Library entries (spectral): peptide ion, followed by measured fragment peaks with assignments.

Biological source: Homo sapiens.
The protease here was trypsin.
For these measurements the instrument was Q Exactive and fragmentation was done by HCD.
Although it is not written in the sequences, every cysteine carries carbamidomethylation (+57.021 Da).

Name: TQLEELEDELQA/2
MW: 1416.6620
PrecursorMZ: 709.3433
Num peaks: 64
101.0717 56 imm(Q)
102.0557 52 imm(E)
110.0720 34
119.0822 16
120.0815 80
129.1029 35
130.0505 12
131.1181 11
133.0865 13
136.0763 41
147.0769 16
147.1133 19
150.1282 13
159.0922 16
165.1026 10
168.1391 13
171.0773 17
173.1291 14
175.1197 20
179.0377 14
183.1497 15
195.0771 12
197.1290 20
199.1812 10
200.1037 100 y2-H2O
201.0878 85 y2-NH3
201.1239 19
211.1447 13
215.1400 21
217.0824 11
218.1145 67 y2
225.1244 19
227.1763 10
229.1190 12
230.1145 70 b2
242.1508 53
243.1343 29
245.0778 52
263.1398 24
276.1363 12
283.1412 11
300.1570 12
312.1559 13
314.1732 14 y3-NH3
325.1881 17 b3-H2O
343.1998 23 b3
354.1664 11 internal-LEE-H2O
358.1618 20 internal-LED
372.1778 27 internal-LEE
374.1193 13 internal-EDE
381.2154 11
429.2094 24
469.1941 12
472.2408 23 b4
487.2061 12 internal-ELED
583.2751 13 b5-H2O
601.2850 27 b5
626.3564 10
696.3624 15 b6-H2O
714.3696 23 b6
843.4146 15 b7
958.4373 27 b8
1069.4663 11 b9-H2O
1087.4805 17 b9
Reliability: very high, 99%

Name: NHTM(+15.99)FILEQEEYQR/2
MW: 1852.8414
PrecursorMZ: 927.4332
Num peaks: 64
110.0719 8 imm(H)
175.1194 12 y1
179.0930 2
207.0883 3
224.1148 7 a2
235.0832 33 b2-NH3
239.1147 3 internal-HT
249.0906 2 internal-TM(+15.99)
252.1097 100 b2
286.1516 2 y2-NH3
291.1210 7
303.1778 5 y2
335.1465 7 b3-H2O
336.1305 10 b3-NH3
353.1578 18 b3
418.1839 2
436.1954 2 b4-CH4SO
466.2422 11 y3
482.1825 5 b4-H2O
483.1667 3 b4-NH3
500.1925 8 b4
583.2637 3 b5-CH4SO
595.2858 9 y4
619.2664 3 a5
630.2345 4 b5-NH3
647.2612 10 b5
696.3482 4 b6-CH4SO
724.3271 6 y5
732.3538 3 a6
742.3397 2 b6-H2O
743.3199 4 b6-NH3
760.3463 10 b6
809.4312 2 b7-CH4SO
829.4041 4
835.3662 2 y6-NH3
838.4064 5 y13-CH4SO^2
843.4034 2
852.3865 15 y6
861.4001 6 y13-H2O^2
869.4001 6
870.4077 11 y13^2
873.4293 5 b7
875.4010 4
877.9139 8
878.4113 10
886.4260 9
886.9216 15
895.4312 18 p-CH4SO^2
901.4010 6
909.9114 12
918.4250 16 p-H2O^2
918.9203 32 p-NH3^2
963.4215 2 y7-H2O
981.4291 23 y7
1002.4806 3 b8
1094.5139 37 y8
1207.5989 16 y9
1354.6687 19 y10
1437.7069 15 y11-CH4SO
1501.7021 9 y11
1520.7396 5
1538.7531 18 y12-CH4SO
1584.7474 3 y12-H2O
1602.7532 14 y12
Reliability: very high, 99%